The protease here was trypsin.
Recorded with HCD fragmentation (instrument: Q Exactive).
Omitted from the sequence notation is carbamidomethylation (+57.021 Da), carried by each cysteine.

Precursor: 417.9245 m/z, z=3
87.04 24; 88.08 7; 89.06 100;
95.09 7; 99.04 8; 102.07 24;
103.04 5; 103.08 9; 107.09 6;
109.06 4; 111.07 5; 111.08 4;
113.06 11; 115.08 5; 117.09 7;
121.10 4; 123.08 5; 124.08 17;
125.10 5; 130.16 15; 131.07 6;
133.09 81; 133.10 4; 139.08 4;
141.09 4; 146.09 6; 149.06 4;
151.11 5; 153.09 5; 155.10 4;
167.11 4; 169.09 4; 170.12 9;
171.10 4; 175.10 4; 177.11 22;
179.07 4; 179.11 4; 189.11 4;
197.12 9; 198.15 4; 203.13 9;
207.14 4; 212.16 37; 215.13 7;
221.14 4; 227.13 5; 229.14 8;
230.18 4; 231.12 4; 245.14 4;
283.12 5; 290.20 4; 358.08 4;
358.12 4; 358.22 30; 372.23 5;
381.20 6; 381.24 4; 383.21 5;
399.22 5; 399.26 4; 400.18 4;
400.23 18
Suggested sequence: no reliable match
Measured neutral mass: 1250.752 Da